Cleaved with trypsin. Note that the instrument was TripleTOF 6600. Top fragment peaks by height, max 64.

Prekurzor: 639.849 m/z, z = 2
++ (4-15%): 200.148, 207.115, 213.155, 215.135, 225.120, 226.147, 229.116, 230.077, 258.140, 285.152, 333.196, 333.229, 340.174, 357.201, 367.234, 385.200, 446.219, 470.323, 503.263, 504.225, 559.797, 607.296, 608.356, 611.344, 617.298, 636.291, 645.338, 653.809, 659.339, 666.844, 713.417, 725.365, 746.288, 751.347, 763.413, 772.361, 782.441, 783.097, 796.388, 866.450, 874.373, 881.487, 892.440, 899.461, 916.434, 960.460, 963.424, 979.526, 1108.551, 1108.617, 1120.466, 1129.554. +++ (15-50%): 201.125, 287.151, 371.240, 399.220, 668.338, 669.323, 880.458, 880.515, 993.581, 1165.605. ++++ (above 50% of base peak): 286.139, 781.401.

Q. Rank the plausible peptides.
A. LGDIVLGYDSVK
Estimated confidence: 99%
Could also be: nothing close

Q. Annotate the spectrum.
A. 668.338 (y6), 781.401 (y7 +L), 880.458 (y8 +V), 993.581 (y9 +I), 1108.617 (y10 +D), 1165.605 (y11 +G), 286.139 (b3 +LGD), 399.220 (b4 +I), 763.413 (y7-H2O), 258.140 (a3)

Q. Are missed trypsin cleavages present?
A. No site was missed.

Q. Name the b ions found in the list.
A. b3 and b4.